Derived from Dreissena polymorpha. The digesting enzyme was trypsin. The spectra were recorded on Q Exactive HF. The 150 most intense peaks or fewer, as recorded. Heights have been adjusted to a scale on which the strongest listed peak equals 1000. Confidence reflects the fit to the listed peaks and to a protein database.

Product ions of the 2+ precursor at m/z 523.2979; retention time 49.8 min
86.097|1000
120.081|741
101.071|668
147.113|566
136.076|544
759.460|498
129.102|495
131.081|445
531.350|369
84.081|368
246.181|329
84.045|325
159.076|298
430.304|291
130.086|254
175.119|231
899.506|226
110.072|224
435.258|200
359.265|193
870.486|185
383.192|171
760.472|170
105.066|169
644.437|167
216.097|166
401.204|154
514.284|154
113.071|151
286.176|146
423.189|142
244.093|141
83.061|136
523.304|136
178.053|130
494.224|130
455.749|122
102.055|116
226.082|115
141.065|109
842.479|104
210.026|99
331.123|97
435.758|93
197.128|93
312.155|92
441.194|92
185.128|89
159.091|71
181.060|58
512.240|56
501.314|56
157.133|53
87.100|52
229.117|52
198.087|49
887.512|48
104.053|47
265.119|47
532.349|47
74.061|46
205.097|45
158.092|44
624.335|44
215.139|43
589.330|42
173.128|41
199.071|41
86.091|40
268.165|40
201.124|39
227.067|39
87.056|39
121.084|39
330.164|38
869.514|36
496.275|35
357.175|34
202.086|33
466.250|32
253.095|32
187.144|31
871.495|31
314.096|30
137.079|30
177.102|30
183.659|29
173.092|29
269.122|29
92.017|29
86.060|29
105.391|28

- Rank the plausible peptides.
  ASQDLTALVK (confidence 0.99)

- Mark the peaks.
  [(147.113, "y1"), (246.181, "y2"), (359.265, "y3"), (430.304, "y4"), (531.350, "y5"), (644.437, "y6"), (759.460, "y7"), (887.512, "y8"), (159.076, "b2"), (129.102, "y1-H2O"), (130.086, "y1-NH3"), (869.514, "y8-H2O"), (870.486, "y8-NH3"), (435.258, "y8-H2O 2+"), (141.065, "b2-H2O"), (269.122, "b3-H2O"), (131.081, "a2"), (268.165, "internal LTA-H2O"), (286.176, "internal LTA"), (312.155, "internal DLT-H2O"), (330.164, "internal DLT"), (331.123, "internal SQD"), (357.175, "internal QDL"), (401.204, "internal DLTA"), (74.061, "Imm-T"), (84.045, "Imm-Q-NH3"), (84.081, "Imm-K-NH3"), (86.097, "Imm-L/I"), (101.071, "Imm-Q"), (87.100, "Imm-L/I M+1"), (435.758, "y8-H2O 2+ M+1"), (532.349, "y5 M+1"), (871.495, "y8-NH3 M+1")]

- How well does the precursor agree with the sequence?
  The m/z calculates to 523.2980, so the error is -0.3 ppm.